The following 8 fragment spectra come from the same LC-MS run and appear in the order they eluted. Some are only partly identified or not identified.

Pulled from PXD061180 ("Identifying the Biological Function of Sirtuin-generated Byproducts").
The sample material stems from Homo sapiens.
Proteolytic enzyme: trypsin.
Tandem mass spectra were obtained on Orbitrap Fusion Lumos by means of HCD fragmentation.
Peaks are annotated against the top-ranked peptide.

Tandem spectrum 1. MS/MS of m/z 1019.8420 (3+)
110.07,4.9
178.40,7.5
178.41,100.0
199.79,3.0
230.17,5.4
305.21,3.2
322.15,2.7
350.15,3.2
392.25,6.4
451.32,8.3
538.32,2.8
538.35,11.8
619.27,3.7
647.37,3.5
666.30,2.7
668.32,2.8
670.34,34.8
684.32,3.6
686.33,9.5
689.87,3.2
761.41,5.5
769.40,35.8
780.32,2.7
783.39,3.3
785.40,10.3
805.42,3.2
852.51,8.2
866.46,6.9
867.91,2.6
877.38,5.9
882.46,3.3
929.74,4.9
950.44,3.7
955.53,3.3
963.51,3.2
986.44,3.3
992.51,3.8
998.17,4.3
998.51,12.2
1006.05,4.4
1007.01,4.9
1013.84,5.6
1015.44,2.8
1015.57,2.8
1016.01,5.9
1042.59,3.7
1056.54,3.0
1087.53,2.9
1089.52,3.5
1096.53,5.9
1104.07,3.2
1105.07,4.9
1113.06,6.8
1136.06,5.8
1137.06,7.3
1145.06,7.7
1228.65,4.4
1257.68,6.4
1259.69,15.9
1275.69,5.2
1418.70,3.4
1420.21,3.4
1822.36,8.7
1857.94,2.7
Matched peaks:
| m/z | ion |
|---|---|
| 110.07 | imm. H |
| 305.21 | cleaved tag |
| 350.15 | int PDH |
| 392.25 | b1 |
| 451.32 | y1 |
| 538.35 | y2 |
| 670.34 | b3 |
| 689.87 | y9-H2O(2+) |
| 769.40 | b4 |
| 852.51 | y5 |
| 866.46 | b5 |
| 963.51 | b6 |
| 998.51 | parent-CH4SO(3+) |
| 1013.84 | parent-H2O(3+) |
| 1015.57 | y6 |
| 1087.53 | y16-H2O(2+) |
| 1096.53 | y16(2+) |
| 1113.06 | y17-CH4SO(2+) |
| 1136.06 | y17-H2O(2+) |
| 1145.06 | y17(2+) |
| 1259.69 | y8 |
Candidate: (+304.21)-SYDVPPP(+15.99)PM(+15.99)EPDHPFYSNISK(+304.21) [10%]; or (+304.21)-SYDVPPPP(+15.99)M(+15.99)EPDHPFYSNISK(+304.21) [10%]; or (+304.21)-SYDVPPPPM(+15.99)EP(+15.99)DHPFYSNISK(+304.21) [10%]; or (+304.21)-SYDVPPPPM(+15.99)EPDHP(+15.99)FYSNISK(+304.21) [5%]
These differ only in where the modification sits.

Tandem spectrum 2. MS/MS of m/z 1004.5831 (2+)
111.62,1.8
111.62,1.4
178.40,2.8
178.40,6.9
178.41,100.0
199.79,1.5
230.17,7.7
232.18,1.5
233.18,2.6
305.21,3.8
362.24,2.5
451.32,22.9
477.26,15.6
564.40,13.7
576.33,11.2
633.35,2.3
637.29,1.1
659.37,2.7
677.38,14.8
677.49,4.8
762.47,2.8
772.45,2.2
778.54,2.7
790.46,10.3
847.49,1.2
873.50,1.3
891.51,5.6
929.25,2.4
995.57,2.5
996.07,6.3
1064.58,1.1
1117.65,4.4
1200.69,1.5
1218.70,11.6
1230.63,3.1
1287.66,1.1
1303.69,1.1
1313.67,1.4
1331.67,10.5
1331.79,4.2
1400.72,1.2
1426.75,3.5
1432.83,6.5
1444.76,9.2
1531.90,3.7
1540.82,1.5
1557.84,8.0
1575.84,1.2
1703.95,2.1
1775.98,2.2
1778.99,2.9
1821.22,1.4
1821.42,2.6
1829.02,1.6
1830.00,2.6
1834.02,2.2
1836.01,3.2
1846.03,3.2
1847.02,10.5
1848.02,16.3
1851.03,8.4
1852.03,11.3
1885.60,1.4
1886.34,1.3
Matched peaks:
| m/z | ion |
|---|---|
| 305.21 | cleaved tag |
| 362.24 | b1 |
| 451.32 | y1 |
| 477.26 | b2 |
| 564.40 | y2 |
| 576.33 | b3 |
| 659.37 | b4-H2O |
| 677.38 | b4 |
| 677.49 | y3 |
| 762.47 | a5 |
| 772.45 | b5-H2O |
| 778.54 | y4 |
| 790.46 | b5 |
| 873.50 | b6-H2O |
| 891.51 | b6 |
| 995.57 | parent-H2O(2+) |
| 996.07 | parent-NH3(2+) |
| 1117.65 | y8 |
| 1200.69 | y9-H2O |
| 1218.70 | y9 |
| 1230.63 | b10 |
| 1303.69 | a11 |
| 1313.67 | b11-H2O |
| 1331.67 | b11 |
| 1331.79 | y10 |
| 1426.75 | b12-H2O |
| 1432.83 | y11 |
| 1444.76 | b12 |
| 1531.90 | y12 |
| 1540.82 | b13-NH3 |
| 1557.84 | b13 |
Candidate: (+304.21)-GDVTITND(-18.01)GATILK(+304.21) [85%]
Molecular formula: C76[13C]14H152N18[15N]4O28
Calculated monoisotopic mass: 2007.1498 Da
Cleavages seen: 10 of 13
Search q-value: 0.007

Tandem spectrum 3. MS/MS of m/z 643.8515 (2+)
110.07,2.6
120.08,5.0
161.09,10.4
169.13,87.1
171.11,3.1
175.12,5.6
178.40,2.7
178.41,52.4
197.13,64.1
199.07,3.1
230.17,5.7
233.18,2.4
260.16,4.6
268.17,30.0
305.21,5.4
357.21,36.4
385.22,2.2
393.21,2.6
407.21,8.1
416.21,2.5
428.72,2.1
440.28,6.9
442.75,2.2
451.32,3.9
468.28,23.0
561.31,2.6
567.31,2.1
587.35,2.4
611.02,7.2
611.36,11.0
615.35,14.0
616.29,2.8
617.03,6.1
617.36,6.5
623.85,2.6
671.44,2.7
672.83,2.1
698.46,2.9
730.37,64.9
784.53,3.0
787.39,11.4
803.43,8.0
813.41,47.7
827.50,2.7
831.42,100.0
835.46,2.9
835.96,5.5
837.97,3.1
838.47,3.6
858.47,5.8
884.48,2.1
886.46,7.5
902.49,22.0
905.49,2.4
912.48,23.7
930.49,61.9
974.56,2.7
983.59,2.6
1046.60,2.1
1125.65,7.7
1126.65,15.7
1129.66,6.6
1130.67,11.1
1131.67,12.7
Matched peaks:
| m/z | ion |
|---|---|
| 120.08 | imm. F |
| 161.09 | y2 |
| 169.13 | int VP-CO |
| 171.11 | int VA |
| 197.13 | int VP |
| 260.16 | y3 |
| 268.17 | int PVA |
| 305.21 | cleaved tag |
| 357.21 | y4 |
| 440.28 | a1 |
| 468.28 | b1 |
| 587.35 | a2 |
| 615.35 | b2 |
| 730.37 | b3 |
| 803.43 | a4 |
| 813.41 | b4-H2O |
| 831.42 | b4 |
| 902.49 | a5 |
| 912.48 | b5-H2O |
| 930.49 | b5 |
Candidate: (+304.21)-YFDTVPVAA [99%]
Molecular formula: C55[13C]7H92N10[15N]2O17
Calculated monoisotopic mass: 1285.6879 Da
Cleavages seen: 7 of 8
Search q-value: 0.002
Termini: one end was not made by the enzyme

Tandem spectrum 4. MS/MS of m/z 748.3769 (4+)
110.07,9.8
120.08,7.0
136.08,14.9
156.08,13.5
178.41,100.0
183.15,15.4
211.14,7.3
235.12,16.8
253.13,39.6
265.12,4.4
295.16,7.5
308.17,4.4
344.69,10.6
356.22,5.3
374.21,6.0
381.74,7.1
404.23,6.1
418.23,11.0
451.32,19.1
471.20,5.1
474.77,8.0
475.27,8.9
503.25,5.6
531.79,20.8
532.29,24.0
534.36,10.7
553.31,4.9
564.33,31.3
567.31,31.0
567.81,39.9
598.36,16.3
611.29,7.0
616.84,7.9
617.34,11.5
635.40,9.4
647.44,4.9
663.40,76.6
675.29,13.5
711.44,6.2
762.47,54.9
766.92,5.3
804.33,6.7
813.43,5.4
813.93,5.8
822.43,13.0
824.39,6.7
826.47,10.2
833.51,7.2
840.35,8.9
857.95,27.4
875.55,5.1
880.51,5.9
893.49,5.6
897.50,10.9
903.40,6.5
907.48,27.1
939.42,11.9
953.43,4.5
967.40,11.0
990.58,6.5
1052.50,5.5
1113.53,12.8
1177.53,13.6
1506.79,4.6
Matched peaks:
| m/z | ion |
|---|---|
| 110.07 | imm. H |
| 120.08 | imm. F |
| 136.08 | imm. Y |
| 156.08 | y1 |
| 183.15 | int PI-CO |
| 211.14 | int PI |
| 235.12 | y2-H2O |
| 253.13 | y2 |
| 308.17 | int HAV |
| 374.21 | int PIY |
| 471.20 | y4 |
| 503.25 | int PIYE |
| 564.33 | b3 |
| 611.29 | y6-CH4SO |
| 635.40 | a4 |
| 663.40 | b4 |
| 675.29 | y6 |
| 762.47 | b5 |
| 804.33 | y7 |
| 813.43 | b14-H2O(2+) |
| 813.93 | b14-H2O(2+) isotope |
| 822.43 | b14(2+) |
| 857.95 | b15(2+) |
| 875.55 | b6 |
| 903.40 | y8-CH4SO |
| 907.48 | b16(2+) |
| 967.40 | y8 |
| 990.58 | b7 |
| 1113.53 | y10-CH4SO |
| 1177.53 | y10 |
| 1506.79 | b13 |
Candidate: (+304.21)-TTGVVLDSGDGVTHAVPIYEGFAM(+15.99)PH [99%]
Molecular formula: C127[13C]7H205N31[15N]2O42S
Calculated monoisotopic mass: 2989.4816 Da
Cleavages seen: 15 of 25
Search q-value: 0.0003
Termini: one end was not made by the enzyme

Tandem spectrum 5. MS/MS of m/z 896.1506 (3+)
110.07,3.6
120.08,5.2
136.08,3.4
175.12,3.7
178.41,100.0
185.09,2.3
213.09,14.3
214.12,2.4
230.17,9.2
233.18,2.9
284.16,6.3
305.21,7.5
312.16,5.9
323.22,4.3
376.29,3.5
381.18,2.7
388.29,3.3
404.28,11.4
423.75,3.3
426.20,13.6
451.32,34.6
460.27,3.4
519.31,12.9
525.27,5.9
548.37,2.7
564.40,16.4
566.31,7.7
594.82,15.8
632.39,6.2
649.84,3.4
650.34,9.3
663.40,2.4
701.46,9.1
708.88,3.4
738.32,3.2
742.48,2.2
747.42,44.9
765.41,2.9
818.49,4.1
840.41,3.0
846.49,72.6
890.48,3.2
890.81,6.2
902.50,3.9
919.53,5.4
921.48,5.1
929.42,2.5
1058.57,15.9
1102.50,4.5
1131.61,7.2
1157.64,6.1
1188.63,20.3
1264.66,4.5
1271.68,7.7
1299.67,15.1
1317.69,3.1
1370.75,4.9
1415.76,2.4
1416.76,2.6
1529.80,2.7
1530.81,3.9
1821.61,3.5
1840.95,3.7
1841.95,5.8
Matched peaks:
| m/z | ion |
|---|---|
| 110.07 | imm. H |
| 185.09 | int PD-CO |
| 213.09 | int PD |
| 214.12 | int VN |
| 305.21 | cleaved tag |
| 312.16 | int DVP |
| 376.29 | a1 |
| 404.28 | b1 |
| 426.20 | int PDVN |
| 451.32 | y1 |
| 460.27 | y4(2+) |
| 519.31 | b2 |
| 525.27 | int PDVNV |
| 564.40 | y2 |
| 566.31 | y6(2+) |
| 594.82 | y7(2+) |
| 632.39 | b3 |
| 649.84 | y8-H2O(2+) |
| 650.34 | y8-NH3(2+) |
| 701.46 | y3 |
| 747.42 | b4 |
| 765.41 | y10(2+) |
| 818.49 | a5 |
| 846.49 | b5 |
| 890.48 | parent-NH3(3+) |
| 890.81 | parent-NH3(3+) isotope |
| 902.50 | y4-NH3 |
| 919.53 | y4 |
| 1058.57 | b7 |
| 1131.61 | y6 |
| 1157.64 | b8 |
| 1188.63 | y7 |
| 1271.68 | b9 |
| 1299.67 | y8-NH3 |
| 1370.75 | b10 |
| 1415.76 | y9 |
| 1416.76 | y9 isotope |
| 1529.80 | y10 |
| 1530.81 | y10 isotope |
| 1840.95 | y13 |
| 1841.95 | y13 isotope |
Candidate: (+304.21)-VDIDVPDVNVQGPDW(+31.99)HLK(+304.21) [90%]
Molecular formula: C108[13C]14H190N26[15N]4O37
Calculated monoisotopic mass: 2685.4259 Da
Cleavages seen: 15 of 17
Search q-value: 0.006

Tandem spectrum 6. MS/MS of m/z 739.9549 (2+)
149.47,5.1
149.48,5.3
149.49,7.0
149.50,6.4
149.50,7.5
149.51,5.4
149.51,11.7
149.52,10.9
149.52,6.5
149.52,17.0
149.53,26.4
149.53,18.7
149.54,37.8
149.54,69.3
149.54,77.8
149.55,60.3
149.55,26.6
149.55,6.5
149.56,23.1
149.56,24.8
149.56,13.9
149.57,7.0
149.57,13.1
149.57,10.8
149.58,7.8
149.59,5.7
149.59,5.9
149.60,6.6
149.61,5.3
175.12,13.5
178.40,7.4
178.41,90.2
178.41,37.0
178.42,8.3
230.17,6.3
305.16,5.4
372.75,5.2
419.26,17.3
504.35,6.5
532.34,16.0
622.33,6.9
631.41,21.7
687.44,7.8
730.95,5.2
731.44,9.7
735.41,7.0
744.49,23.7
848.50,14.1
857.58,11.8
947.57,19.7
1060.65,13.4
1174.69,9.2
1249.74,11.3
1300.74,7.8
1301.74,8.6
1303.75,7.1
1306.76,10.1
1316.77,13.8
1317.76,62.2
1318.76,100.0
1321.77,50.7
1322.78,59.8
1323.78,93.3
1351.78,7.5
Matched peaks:
| m/z | ion |
|---|---|
| 175.12 | y1 |
| 305.16 | y2-NH3 |
| 419.26 | b1 |
| 504.35 | a2 |
| 532.34 | b2 |
| 622.33 | y5 |
| 631.41 | b3 |
| 730.95 | parent-H2O(2+) |
| 731.44 | parent-NH3(2+) |
| 735.41 | y6 |
| 744.49 | b4 |
| 848.50 | y7 |
| 857.58 | b5 |
| 947.57 | y8 |
| 1060.65 | y9 |
Candidate: (+304.21)-NIVLLTQAFR [90%]
Molecular formula: C62[13C]7H116N16[15N]2O17
Calculated monoisotopic mass: 1477.8941 Da
Cleavages seen: 6 of 9
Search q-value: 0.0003
Termini: one end was not made by the enzyme

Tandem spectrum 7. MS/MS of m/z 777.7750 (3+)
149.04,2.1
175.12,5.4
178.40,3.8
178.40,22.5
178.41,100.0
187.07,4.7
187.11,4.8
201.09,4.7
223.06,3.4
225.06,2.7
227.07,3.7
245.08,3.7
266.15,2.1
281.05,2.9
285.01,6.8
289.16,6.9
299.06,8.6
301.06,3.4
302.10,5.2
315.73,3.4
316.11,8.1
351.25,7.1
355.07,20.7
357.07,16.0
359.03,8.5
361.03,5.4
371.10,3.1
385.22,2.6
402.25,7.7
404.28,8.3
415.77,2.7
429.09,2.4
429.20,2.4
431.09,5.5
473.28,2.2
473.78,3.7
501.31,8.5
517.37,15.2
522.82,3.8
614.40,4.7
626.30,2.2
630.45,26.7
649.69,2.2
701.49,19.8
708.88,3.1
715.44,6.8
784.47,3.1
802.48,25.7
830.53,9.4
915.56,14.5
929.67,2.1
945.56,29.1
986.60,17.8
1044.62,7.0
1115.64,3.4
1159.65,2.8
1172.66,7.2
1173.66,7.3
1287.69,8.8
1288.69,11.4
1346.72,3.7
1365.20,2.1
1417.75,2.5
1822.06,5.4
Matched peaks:
| m/z | ion |
|---|---|
| 175.12 | y1 |
| 187.07 | int GE |
| 201.09 | int AE |
| 227.07 | int ED-H2O |
| 245.08 | int ED |
| 289.16 | y2 |
| 302.10 | int DGE |
| 316.11 | int AED |
| 385.22 | y3-NH3 |
| 402.25 | y3 |
| 404.28 | b1 |
| 429.20 | int IAED |
| 501.31 | y4 |
| 517.37 | b2 |
| 614.40 | y5 |
| 630.45 | b3 |
| 701.49 | b4 |
| 715.44 | y6 |
| 784.47 | y7-H2O |
| 802.48 | y7 |
| 830.53 | b5 |
| 915.56 | y8 |
| 945.56 | b6 |
| 986.60 | y9 |
| 1044.62 | b7 |
| 1115.64 | y10 |
| 1159.65 | b8 |
| 1172.66 | y11 |
| 1173.66 | y11 isotope |
| 1287.69 | y12 |
| 1288.69 | y12 isotope |
Candidate: (+304.21)-VIIAEDVDGEALSTLVLNR [99%]
Molecular formula: C96[13C]7H176N24[15N]2O34
Calculated monoisotopic mass: 2330.3018 Da
Cleavages seen: 18 of 18
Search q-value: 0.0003
Termini: one end was not made by the enzyme

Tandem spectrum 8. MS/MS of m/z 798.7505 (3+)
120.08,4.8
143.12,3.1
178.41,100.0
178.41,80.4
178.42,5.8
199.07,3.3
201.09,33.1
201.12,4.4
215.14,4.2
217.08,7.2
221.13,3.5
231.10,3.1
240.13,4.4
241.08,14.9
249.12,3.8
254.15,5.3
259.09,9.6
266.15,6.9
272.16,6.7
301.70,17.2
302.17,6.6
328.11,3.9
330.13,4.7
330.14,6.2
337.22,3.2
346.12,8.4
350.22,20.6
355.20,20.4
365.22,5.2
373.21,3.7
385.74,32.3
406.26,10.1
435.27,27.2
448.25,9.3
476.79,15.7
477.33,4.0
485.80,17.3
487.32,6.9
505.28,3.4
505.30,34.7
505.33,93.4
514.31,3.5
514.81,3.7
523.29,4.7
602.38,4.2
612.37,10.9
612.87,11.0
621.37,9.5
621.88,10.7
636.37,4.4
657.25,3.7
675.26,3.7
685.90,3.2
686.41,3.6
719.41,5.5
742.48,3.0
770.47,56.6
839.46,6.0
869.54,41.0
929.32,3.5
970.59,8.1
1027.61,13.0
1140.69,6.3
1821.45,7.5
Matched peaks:
| m/z | ion |
|---|---|
| 120.08 | imm. F |
| 201.09 | y2-H2O |
| 254.15 | int AVT-H2O |
| 266.15 | int PPA |
| 272.16 | int AVT |
| 328.11 | int SEE-H2O |
| 330.13 | y3-H2O |
| 330.14 | int SGGQ |
| 346.12 | int SEE |
| 365.22 | int VPPA |
| 373.21 | int TGIT |
| 406.26 | b1 |
| 477.33 | a2 |
| 487.32 | b2-H2O |
| 505.33 | b2 |
| 523.29 | int PPAVTG |
| 602.38 | b3 |
| 742.48 | a5 |
| 770.47 | b5 |
| 869.54 | b6 |
| 970.59 | b7 |
| 1027.61 | b8 |
| 1140.69 | b9 |
Candidate: (+304.21)-TVPPAVTGITFLSGGQSEEEA [90%]
Molecular formula: C99[13C]7H169N23[15N]2O37
Calculated monoisotopic mass: 2393.2287 Da
Cleavages seen: 8 of 20
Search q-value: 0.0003
Termini: one end was not made by the enzyme